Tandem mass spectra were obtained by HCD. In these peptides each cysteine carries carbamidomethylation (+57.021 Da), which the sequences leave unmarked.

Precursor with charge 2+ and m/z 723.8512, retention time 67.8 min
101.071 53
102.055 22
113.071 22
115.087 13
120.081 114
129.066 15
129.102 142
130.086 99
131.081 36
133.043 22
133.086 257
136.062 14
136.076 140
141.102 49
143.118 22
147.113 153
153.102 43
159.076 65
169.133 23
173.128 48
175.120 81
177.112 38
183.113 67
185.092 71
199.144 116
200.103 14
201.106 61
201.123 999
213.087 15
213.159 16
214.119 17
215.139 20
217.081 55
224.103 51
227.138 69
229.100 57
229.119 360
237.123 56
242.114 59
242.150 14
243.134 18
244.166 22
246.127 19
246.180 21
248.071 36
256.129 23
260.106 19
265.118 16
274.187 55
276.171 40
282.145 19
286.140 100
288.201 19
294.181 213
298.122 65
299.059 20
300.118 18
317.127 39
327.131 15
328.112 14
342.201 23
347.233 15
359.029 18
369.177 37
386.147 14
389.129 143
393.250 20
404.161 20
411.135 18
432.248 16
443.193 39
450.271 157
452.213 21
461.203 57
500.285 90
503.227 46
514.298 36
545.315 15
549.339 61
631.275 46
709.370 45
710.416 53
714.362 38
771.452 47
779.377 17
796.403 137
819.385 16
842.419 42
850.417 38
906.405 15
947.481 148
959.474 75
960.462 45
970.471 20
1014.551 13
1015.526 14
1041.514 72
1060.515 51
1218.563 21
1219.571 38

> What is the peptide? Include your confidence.
1. DLGTTYSCVGVFK - firm

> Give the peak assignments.
y1: 147.113
y2: 294.181
y3: 393.250
y4: 450.271
y5: 549.339
y6: 709.370
y7: 796.403
y8: 959.474
y9: 1060.515
b2: 229.119
b3: 286.140
y1-H2O: 129.102
y1-NH3: 130.086
y2-H2O: 276.171
y7-NH3: 779.377
b4-H2O: 369.177
a2: 201.123
internal GT-CO: 131.081
internal GT: 159.076
internal TY-CO: 237.123
internal SC: 248.071
internal CV: 260.106
internal TY: 265.118
internal CVG: 317.127
internal SCVG: 404.161
internal YSC: 411.135
imm(F): 120.081
imm(C(cam)): 133.043
imm(Y): 136.076